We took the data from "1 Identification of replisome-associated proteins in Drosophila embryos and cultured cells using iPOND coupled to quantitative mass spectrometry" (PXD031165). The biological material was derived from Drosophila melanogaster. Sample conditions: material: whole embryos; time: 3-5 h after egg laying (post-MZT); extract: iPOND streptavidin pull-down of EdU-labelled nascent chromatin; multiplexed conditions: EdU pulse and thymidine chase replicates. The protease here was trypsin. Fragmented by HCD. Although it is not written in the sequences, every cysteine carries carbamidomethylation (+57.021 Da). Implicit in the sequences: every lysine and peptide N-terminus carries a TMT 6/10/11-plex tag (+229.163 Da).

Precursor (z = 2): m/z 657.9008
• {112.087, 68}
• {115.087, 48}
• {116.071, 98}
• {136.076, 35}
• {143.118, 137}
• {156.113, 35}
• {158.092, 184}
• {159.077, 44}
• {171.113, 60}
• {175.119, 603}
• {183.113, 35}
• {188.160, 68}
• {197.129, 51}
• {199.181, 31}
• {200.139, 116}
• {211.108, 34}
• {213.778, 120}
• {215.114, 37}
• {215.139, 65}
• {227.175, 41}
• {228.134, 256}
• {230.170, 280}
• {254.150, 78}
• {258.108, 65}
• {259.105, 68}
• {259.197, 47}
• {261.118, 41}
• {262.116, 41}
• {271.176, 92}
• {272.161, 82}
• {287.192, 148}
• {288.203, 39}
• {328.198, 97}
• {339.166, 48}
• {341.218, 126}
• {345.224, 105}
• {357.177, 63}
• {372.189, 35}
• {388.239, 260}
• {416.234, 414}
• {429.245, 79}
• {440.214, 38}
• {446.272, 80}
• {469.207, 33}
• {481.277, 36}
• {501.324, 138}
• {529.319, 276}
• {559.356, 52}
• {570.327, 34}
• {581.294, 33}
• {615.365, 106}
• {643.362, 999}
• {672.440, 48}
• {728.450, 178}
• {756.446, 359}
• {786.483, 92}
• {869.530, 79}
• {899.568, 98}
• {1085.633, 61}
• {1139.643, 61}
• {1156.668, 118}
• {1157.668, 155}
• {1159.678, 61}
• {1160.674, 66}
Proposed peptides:
- GEINLLTGIR (99%)
Molecular formula: C55[13C]4H104N15[15N]O17
Monoisotopic mass: 1313.7870 Da
Error: +0.0 ppm
Matched intensity: 81%
Backbone bonds with an ion: 9 of 9
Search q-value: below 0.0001
Protein: 26S proteasome non-ATPase regulatory subunit 4 (Rpn10, P55035)
Protein positions: 82-91
Organism: Drosophila melanogaster
Precursor neutral mass: 1313.787 Da
Order not fixed by the main ion series: none
Ion assignments:
175.119: y1 +R
288.203: y2 +I
345.224: y3 +G
446.272: y4 +T
559.356: y5 +L
672.440: y6 +L
786.483: y7 +N
899.568: y8 +I
287.192: b1 +G
416.234: b2 +E
529.319: b3 +I
643.362: b4 +N
756.446: b5 +L
869.530: b6 +L
158.092: y1-NH3
271.176: y2-NH3
328.198: y3-NH3
429.245: y4-NH3
259.197: a1
388.239: a2
501.324: a3
615.365: a4
728.450: a5
143.118: int(GI-CO)
159.077: int(TG)
171.113: int(GI)
197.129: int(LT-H2O)
199.181: int(LL-CO)
200.139: int(IN-CO)
215.139: int(LT)
227.175: int(LL)
228.134: int(IN)
254.150: int(LTG-H2O)
272.161: int(LTG)
339.166: int(EIN-H2O)
341.218: int(INL)
357.177: int(EIN)
112.087: immonium R-NH3
230.170: cleaved tag